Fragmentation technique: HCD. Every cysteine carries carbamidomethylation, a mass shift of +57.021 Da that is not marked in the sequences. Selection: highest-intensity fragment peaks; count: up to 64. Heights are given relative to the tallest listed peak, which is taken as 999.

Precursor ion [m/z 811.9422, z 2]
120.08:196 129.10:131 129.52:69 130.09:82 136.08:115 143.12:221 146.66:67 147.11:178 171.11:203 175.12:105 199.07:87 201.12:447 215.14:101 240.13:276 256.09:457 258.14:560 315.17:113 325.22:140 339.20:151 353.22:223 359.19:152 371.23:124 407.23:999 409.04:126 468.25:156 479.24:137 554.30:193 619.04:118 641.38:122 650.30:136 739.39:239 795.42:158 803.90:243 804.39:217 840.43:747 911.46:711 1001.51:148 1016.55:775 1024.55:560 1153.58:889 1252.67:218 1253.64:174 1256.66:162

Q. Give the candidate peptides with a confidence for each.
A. GISLVELATGQFPYK
Match probability: 99%

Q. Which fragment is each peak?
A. 120.08 imm(F), 129.10 y1-H2O, 130.09 y1-NH3, 136.08 imm(Y), 143.12 a2, 147.11 y1, 171.11 b2, 201.12 internal IS, 240.13 b3-H2O, 258.14 b3, 353.22 b4-H2O, 371.23 b4, 407.23 y3, 554.30 y4, 739.39 y6, 840.43 y7, 911.46 y8, 1024.55 y9, 1153.58 y10, 1252.67 y11

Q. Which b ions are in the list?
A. b2, b3 and b4.

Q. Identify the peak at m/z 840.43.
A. m/z 840.43, ion y7, the last 7 residues (TGQFPYK), charge 1+.

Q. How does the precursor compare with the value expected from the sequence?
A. Using the theoretical m/z of 811.9431, one obtains an error of -1.1 ppm.